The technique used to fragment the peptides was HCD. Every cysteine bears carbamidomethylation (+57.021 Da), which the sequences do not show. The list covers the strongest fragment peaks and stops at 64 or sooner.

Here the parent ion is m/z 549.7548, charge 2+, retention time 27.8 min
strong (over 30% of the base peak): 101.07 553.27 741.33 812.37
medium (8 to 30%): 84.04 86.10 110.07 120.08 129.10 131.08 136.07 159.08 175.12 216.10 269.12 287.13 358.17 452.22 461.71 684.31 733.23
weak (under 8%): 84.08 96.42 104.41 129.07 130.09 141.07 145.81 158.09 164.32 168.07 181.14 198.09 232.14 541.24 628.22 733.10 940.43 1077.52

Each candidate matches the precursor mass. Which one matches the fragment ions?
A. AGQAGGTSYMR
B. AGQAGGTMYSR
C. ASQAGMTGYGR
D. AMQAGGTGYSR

Pick C, ASQAGMTGYGR. Matches (b and y ions) = 2 for A, 2 for B, 11 for C and 1 for D.

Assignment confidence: 99%
Ions assigned: 84.04 (Imm-Q-NH3); 101.07 (Imm-Q); 129.07 (internal AG); 131.08 (a2); 136.07 (Imm-Y); 141.07 (b2-H2O); 158.09 (y1-NH3); 159.08 (b2); 175.12 (y1); 198.09 (internal SQ-H2O); 216.10 (internal SQ); 232.14 (y2); 269.12 (b3-H2O); 287.13 (b3); 358.17 (b4); 452.22 (y4); 461.71 (y9-H2O++); 553.27 (y5); 684.31 (y6); 741.33 (y7); 812.37 (y8); 940.43 (y9)